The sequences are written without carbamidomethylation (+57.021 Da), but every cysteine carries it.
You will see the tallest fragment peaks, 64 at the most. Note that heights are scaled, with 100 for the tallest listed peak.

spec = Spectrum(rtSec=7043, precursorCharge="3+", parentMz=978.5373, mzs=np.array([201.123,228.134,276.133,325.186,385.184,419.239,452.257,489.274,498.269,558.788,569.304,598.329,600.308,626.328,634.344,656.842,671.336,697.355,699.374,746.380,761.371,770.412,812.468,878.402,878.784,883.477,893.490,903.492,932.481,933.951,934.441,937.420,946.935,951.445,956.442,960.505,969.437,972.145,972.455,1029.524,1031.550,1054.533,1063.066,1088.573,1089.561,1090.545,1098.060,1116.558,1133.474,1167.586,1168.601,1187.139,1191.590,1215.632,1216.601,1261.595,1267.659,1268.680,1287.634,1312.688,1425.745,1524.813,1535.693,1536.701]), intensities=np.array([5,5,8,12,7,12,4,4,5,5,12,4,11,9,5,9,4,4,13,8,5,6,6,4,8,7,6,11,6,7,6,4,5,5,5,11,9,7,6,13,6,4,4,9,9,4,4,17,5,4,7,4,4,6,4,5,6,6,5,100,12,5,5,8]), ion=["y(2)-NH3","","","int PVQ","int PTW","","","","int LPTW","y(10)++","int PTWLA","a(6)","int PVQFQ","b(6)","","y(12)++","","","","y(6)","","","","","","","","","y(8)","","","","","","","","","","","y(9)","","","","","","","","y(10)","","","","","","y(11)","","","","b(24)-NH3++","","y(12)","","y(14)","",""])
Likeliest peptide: GALPTWLAPVQFQVIPVSPSVHLDYAK
How sure: 90%
Formula: C140H213N33O36
Calculated mass: 2932.5851 Da
Error: +1.7 ppm
Bond coverage: 8 of 26
Order taken from the database: G1-W6, L7-Q13, V14-I15, S20-V21, H22-K27

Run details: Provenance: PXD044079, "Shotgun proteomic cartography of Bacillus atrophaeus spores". The sample derives from Bacillus atrophaeus ATCC 9372. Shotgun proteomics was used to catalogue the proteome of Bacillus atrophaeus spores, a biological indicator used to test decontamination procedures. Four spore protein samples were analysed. Conditions of this sample: strain: ATCC 9372; material: spores; extract: SDS-PAGE single band, trypsin digest. Cleavage enzyme: trypsin. The instrument in this experiment was Q Exactive HF.